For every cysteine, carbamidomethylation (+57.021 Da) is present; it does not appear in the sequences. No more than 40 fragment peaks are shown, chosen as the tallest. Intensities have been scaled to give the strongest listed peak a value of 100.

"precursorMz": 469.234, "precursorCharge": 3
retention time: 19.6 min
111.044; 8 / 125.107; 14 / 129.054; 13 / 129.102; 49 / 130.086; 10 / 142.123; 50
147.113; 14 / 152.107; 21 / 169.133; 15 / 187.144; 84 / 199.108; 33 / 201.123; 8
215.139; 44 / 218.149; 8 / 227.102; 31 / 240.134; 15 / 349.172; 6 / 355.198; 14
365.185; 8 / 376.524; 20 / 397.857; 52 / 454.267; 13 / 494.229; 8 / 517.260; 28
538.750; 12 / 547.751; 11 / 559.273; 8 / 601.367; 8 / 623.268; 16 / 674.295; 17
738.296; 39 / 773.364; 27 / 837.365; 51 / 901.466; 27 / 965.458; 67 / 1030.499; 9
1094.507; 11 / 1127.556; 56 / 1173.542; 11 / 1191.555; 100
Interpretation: LTPEKVDEEM[Oxidation]AK
ID confidence: 99%
Next best: nothing close
Mods: oxidation on M10 | Elemental formula: C59H100N14O23S | Explained intensity: 81% | Precursor neutral mass: 1404.680 Da
Peak identities: {"y10": 1191.555, "a2": 187.144, "y8": 965.458, "y10-CH4SO": 1127.556, "y10^3+": 397.857, "y7": 837.365, "y1-H2O": 129.102, "b2": 215.139, "y6": 738.296, "int TP": 199.108, "int PE": 227.102, "y7-CH4SO": 773.364, "y8-CH4SO": 901.466, "y6-CH4SO": 674.295, "y5": 623.268, "y1": 147.113, "int PEK": 355.198, "int PEKV": 454.267, "y9-H2O^2+": 538.750, "y9": 1094.507, "y9^2+": 547.751, "y10-H2O": 1173.542, "y1-NH3": 130.086, "y9-CH4SO": 1030.499, "y2": 218.149, "y4": 494.229, "y5-CH4SO": 559.273, "y2-NH3": 201.123, "y3": 365.185}

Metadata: This sample is of Sordaria macrospora origin. Sample conditions: strain: R19027 (wild type); genotype: wild type; genome: PRJNA391581; material: mycelium; time: 7 days; medium: BMM liquid medium; method: trypsin digestion, pH 8. The enzyme used for digestion was trypsin.